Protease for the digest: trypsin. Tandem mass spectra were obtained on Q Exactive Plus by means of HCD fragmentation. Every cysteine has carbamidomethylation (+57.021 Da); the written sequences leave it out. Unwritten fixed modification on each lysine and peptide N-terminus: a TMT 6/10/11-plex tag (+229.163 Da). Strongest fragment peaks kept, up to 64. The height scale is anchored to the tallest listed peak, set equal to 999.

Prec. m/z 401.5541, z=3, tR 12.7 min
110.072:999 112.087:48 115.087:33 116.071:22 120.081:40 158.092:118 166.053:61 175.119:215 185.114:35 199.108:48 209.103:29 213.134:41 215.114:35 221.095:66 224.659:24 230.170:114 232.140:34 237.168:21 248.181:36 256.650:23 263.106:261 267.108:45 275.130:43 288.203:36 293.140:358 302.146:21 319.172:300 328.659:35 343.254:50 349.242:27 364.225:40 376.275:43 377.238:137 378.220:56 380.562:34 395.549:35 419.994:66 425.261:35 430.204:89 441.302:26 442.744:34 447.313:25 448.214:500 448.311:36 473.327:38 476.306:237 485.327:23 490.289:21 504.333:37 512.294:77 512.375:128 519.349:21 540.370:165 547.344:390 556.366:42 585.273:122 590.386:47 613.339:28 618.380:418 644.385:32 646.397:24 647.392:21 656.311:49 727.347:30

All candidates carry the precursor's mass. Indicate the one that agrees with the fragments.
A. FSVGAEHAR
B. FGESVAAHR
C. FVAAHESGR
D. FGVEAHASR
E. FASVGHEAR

C, FVAAHESGR. Matched fragment ions of the b and y series: 2 for A, 2 for B, 15 for C, 2 for D and 2 for E.

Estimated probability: 99%
Ions assigned: 110.072 (immonium H), 448.214 (y4), 618.380 (b4), 547.344 (b3), 293.140 (y5++), 319.172 (y3), 476.306 (b2), 175.119 (y1), 377.238 (b1), 585.273 (y5), 158.092 (y1-NH3), 230.170 (intact tag), 430.204 (y4-H2O), 378.220 (b5++), 656.311 (y6), 112.087 (immonium R-NH3), 590.386 (a4), 267.108 (int. HE), 120.081 (immonium F), 448.311 (a2), 395.549 (precursor-H2O+++), 328.659 (y6++), 215.114 (y2-NH3), 232.140 (y2), 442.744 (b6++), 727.347 (y7), 209.103 (int. AH), 349.242 (a1), 519.349 (a3), 302.146 (y3-NH3)